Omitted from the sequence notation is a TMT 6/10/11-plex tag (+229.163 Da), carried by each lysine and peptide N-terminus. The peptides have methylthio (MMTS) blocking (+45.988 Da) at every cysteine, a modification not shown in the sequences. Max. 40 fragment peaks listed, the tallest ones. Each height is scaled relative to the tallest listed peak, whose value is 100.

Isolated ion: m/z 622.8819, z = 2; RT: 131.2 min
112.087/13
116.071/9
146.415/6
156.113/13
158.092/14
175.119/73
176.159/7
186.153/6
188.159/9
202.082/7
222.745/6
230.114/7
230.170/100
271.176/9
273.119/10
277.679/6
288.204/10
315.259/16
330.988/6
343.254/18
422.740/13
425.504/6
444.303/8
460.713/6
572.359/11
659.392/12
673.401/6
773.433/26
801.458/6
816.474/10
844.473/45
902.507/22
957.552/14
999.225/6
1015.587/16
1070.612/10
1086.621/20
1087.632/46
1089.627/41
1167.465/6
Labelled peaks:
m/z 175.119: y1 +R
m/z 288.204: y2 +L
m/z 673.401: y6
m/z 801.458: y7 +Q
m/z 902.507: y8 +T
m/z 343.254: b1 +L
m/z 444.303: b2 +T
m/z 572.359: b3 +Q
m/z 659.392: b4 +S
m/z 773.433: b5 +N
m/z 844.473: b6 +A
m/z 957.552: b7 +I
m/z 158.092: y1-17
m/z 271.176: y2-17
m/z 315.259: a1
m/z 816.474: a6
m/z 202.082: internal-SN
m/z 230.114: internal-TQ
m/z 273.119: internal-SNA
m/z 112.087: imm(R-17)
m/z 230.170: intact tag
First choice: LTQSNAILR, fair, 75%; alternatively ITQSNAILR, speculative, 25%
The I/L forms fit the peaks equally well.
Measured neutral mass: 1243.749 Da

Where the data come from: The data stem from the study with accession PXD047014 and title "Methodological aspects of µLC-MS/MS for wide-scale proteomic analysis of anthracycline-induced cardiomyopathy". Organism(s): Oryctolagus cuniculus. Recorded for this sample: strain: New Zealand White; material: left ventricular myocardium; tmt channels: daunorubicin-treated and saline control, 3 animals each. Protein digestion was performed with trypsin. Measured on Q Exactive (HCD).